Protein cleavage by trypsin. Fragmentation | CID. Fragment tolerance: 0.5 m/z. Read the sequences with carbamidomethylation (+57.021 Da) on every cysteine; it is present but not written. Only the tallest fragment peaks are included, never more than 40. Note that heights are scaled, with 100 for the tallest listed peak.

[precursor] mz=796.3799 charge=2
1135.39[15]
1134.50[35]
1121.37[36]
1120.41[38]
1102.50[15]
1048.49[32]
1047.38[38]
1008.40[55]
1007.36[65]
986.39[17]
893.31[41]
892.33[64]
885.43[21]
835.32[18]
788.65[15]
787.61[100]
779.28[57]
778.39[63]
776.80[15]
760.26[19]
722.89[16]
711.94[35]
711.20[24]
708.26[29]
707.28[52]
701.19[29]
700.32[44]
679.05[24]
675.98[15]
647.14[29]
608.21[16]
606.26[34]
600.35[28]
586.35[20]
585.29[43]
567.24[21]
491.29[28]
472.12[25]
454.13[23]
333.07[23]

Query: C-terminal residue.
Arginine, written R.

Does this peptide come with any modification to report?
No, none to report.

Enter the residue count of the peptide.
It has 16 residues.

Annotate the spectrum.
333.07 y3; 454.13 b5-H2O; 472.12 b5; 491.29 y5; 567.24 b6-H2O; 585.29 b6; 586.35 b6 M+1; 606.26 y6; 700.32 b7; 707.28 y7; 708.26 y7 M+1; 711.20 y14²⁺; 787.61 precursor-H2O²⁺; 835.32 y8; 885.43 b9; 892.33 y9; 893.31 y9 M+1; 986.39 b10; 1007.36 y10; 1102.50 y11-H2O; 1120.41 y11

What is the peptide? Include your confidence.
#1 AVETALDGQTDSASAR, 99%

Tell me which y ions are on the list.
y3, y5, y6, y7, y8, y9, y10, y11 and y14.